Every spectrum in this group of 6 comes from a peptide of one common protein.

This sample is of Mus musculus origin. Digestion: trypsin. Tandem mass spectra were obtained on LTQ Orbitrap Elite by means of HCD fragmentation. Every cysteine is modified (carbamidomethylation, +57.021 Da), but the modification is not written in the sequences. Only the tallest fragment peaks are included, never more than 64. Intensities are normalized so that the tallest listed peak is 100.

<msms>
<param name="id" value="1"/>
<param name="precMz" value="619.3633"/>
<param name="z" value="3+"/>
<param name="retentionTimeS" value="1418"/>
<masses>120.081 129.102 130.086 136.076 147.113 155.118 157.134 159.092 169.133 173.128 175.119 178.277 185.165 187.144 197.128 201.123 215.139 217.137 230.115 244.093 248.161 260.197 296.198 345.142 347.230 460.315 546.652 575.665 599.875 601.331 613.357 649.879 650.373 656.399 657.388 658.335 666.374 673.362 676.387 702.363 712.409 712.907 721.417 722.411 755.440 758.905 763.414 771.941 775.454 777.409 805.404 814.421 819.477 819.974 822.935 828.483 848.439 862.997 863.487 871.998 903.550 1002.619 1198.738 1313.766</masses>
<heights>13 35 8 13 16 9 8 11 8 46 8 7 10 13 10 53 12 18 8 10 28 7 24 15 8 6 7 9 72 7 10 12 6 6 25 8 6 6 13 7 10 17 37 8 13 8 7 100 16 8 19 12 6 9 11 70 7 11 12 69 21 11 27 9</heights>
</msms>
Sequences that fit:
1. LSLTQDPVVKVSEIVTK (near certain, 99%)
Interpreted peaks:
ion	m/z
y1	147.113
y2	248.161
y3	347.230
y4	460.315
y6	676.387
y7	775.454
y8	903.550
y9	1002.619
y11	1198.738
y11^2+	599.875
y12	1313.766
y12^2+	657.388
y13^2+	721.417
y14^2+	771.941
y15^2+	828.483
y16^2+	871.998
b2	201.123
b6	658.335
y1-18	129.102
y1-17	130.086
y13-18^2+	712.409
y13-17^2+	712.907
y15-18^2+	819.477
y15-17^2+	819.974
y16-18^2+	862.997
y16-17^2+	863.487
b3-18	296.198
a2	173.128
parent-18^3+	613.357
PV-28 internal	169.133
LT-28 internal	187.144
PV internal	197.128
LT internal	215.139
TQ internal	230.115
QD internal	244.093
TQD internal	345.142

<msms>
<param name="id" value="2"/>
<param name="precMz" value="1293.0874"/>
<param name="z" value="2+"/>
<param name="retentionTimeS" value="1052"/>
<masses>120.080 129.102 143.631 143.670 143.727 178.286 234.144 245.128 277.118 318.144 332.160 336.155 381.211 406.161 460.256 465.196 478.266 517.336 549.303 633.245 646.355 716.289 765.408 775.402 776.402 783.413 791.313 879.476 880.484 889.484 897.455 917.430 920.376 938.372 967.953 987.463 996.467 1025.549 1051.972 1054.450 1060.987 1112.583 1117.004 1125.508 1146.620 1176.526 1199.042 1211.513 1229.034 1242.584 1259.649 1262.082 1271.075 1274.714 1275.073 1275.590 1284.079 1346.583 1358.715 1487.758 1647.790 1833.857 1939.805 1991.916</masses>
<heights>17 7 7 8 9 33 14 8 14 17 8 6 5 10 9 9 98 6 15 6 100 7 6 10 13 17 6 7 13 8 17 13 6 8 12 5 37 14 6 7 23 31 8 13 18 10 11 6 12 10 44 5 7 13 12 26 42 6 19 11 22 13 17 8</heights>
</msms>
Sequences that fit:
1. TSFEEGTGECEVFSKNHPAPFSK (near certain, 99%)
Interpreted peaks:
ion	m/z
y2	234.144
y3	381.211
y4	478.266
y5	549.303
y6	646.355
y7	783.413
y8	897.455
y9	1025.549
y10	1112.583
y11	1259.649
y12	1358.715
y13	1487.758
y14	1647.790
y16	1833.857
y16^2+	917.430
y17^2+	967.953
y18	1991.916
y18^2+	996.467
y19^2+	1060.987
y20^2+	1125.508
y21^2+	1199.042
b3	336.155
b4	465.196
b9	938.372
b17	1939.805
b19^2+	1054.450
y1-18	129.102
y4-18	460.256
y7-18	765.408
y18-18^2+	987.463
y19-18^2+	1051.972
y20-17^2+	1117.004
b3-18	318.144
b6-18	633.245
b8-18	791.313
b22-17^2+	1211.513
parent-18^2+	1284.079
PF internal	245.128
FE internal	277.118
PFS internal	332.160
FEE internal	406.161
imm F	120.080

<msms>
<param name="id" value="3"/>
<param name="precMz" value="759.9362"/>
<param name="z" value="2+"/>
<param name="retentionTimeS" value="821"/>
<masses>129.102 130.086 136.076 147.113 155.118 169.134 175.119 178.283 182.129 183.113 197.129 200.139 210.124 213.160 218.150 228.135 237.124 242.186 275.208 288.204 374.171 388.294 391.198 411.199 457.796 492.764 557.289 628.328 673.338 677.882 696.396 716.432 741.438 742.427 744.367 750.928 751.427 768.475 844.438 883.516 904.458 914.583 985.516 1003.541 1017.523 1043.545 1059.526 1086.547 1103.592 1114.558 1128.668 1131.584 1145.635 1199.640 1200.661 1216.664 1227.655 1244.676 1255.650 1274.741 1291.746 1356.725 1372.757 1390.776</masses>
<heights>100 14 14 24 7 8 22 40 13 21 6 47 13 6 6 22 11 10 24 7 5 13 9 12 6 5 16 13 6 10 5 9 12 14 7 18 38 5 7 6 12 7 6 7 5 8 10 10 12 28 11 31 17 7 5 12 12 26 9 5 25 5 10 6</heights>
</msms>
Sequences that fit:
1. QVYVDRLQELKK (near certain, 99%)
Interpreted peaks:
ion	m/z
y1	147.113
y2	275.208
y3	388.294
y7	914.583
y7^2+	457.796
y9	1128.668
y10	1291.746
b2	228.135
b3	391.198
b9	1131.584
b10	1244.676
b11	1372.757
y1-18	129.102
y1-17	130.086
b2-18	210.124
b3-17	374.171
b6-17	744.367
b8-17	985.516
b8-18^2+	492.764
b9-17	1114.558
b9-18^2+	557.289
b10-17	1227.655
b11-18^2+	677.882
a2	200.139
a9	1103.592
a10	1216.664
parent-18^2+	750.928
parent-17^2+	751.427
LK internal	242.186
imm Y	136.076

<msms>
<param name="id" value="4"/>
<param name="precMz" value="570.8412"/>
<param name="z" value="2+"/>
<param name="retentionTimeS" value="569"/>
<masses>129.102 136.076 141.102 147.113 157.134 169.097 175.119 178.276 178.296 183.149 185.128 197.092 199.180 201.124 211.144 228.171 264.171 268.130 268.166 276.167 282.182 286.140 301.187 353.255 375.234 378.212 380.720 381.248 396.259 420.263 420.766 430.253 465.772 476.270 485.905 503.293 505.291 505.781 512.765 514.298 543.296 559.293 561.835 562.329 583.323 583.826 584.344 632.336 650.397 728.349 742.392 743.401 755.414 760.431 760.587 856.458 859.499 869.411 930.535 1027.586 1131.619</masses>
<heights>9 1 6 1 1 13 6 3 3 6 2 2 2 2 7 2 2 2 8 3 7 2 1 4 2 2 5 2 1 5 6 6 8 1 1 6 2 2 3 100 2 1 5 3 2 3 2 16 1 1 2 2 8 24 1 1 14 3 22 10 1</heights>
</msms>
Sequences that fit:
1. IPAVKEQVTR (near certain, 99%)
Interpreted peaks:
ion	m/z
y1	175.119
y2	276.167
y3	375.234
y4	503.293
y5	632.336
y6	760.431
y6^2+	380.720
y7	859.499
y7^2+	430.253
y8	930.535
y8^2+	465.772
y9	1027.586
y9^2+	514.298
b2	211.144
b3	282.182
b4	381.248
y6-17	743.401
y9-18^2+	505.291
y9-17^2+	505.781
b3-18	264.171
a2	183.149
a4	353.255
parent-18^2+	561.835
parent-17^2+	562.329
PA-28 internal	141.102
PA internal	169.097
VT internal	201.124
VK internal	228.171
PAV internal	268.166
PAVK internal	396.259

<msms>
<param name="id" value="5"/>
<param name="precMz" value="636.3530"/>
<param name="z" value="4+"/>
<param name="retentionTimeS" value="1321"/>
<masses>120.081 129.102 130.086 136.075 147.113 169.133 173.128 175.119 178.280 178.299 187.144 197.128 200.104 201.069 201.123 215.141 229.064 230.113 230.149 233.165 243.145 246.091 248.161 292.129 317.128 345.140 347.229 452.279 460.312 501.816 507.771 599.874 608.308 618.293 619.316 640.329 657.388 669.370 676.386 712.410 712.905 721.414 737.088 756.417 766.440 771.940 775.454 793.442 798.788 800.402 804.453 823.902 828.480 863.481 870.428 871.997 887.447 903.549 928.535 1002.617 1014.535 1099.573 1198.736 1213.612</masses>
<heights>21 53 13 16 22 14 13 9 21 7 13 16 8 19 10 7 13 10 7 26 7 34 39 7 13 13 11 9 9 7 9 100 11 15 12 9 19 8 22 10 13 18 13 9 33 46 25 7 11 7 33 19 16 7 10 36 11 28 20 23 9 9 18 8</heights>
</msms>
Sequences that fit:
1. MNAQNKLSLTQDPVVKVSEIVTK (near certain, 99%)
Interpreted peaks:
ion	m/z
y1	147.113
y2	248.161
y3	347.229
y4	460.312
y6	676.386
y7	775.454
y8	903.549
y8^2+	452.279
y9	1002.617
y9^2+	501.816
y11	1198.736
y11^2+	599.874
y12^2+	657.388
y13^2+	721.414
y14^2+	771.940
y15^2+	828.480
y16^2+	871.997
y17^2+	928.535
y21^3+	766.440
y22^3+	804.453
b2	246.091
b3	317.128
b7	800.402
b8	887.447
y1-18	129.102
y1-17	130.086
y2-18	230.149
y13-18^2+	712.410
y13-17^2+	712.905
y16-17^2+	863.481
b2-17	229.064
PV-28 internal	169.133
LS-28 internal	173.128
LT-28 internal	187.144
PV internal	197.128
AQ internal	200.104
LS internal	201.123
LT internal	215.141
TQ internal	230.113
NK internal	243.145
TQD internal	345.140

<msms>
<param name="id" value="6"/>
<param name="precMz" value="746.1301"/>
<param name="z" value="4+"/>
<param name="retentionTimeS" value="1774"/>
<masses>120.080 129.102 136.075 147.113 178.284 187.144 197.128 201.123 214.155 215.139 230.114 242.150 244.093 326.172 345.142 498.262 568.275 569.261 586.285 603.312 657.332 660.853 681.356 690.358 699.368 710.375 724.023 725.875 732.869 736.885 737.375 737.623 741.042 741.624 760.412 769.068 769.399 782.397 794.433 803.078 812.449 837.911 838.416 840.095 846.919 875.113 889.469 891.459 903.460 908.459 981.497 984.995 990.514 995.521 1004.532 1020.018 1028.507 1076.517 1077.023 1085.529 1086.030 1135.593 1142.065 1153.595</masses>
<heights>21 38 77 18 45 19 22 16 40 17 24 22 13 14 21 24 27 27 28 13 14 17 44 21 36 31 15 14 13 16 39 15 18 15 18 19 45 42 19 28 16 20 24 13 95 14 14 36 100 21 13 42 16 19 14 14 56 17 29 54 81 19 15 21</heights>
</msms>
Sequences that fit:
1. QLTQDLLNSYIENEGKMIMQDKLEK (near certain, 99%)
Interpreted peaks:
ion	m/z
y1	147.113
y6	760.412
y7	891.459
y9	1135.593
y11^2+	660.853
y13^2+	782.397
y14^2+	846.919
y15^2+	903.460
y16^2+	984.995
y17^2+	1028.507
y18^2+	1085.529
y18^3+	724.023
y19^2+	1142.065
b2	242.150
b5	586.285
b6	699.368
b7	812.449
y1-18	129.102
y14-18^2+	837.911
y18-18^2+	1076.517
y18-17^2+	1077.023
b3-17	326.172
b5-18	568.275
b5-17	569.261
b6-18	681.356
b7-18	794.433
b9-18	995.521
a2	214.155
parent-18^4+	741.624
LT-28 internal	187.144
LT-18 internal	197.128
LT internal	215.139
TQ internal	230.114
QD internal	244.093
TQD internal	345.142
imm Y	136.075
y14-18^2+ M+1	838.416
y18^2+ M+1	1086.030

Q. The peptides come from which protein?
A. Heat shock 70 kDa protein 4L (Hspa4l, P48722).

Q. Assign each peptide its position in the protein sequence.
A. IPAVKEQVTR (347-356), TSFEEGTGECEVFSKNHPAPFSK (408-430), QLTQDLLNSYIENEGKMIMQDKLEK (591-615), QVYVDRLQELKK (672-683), MNAQNKLSLTQDPVVKVSEIVTK (752-774), LSLTQDPVVKVSEIVTK (758-774).

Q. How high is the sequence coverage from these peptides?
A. They cover 11% of the protein, 93 of its 838 residues.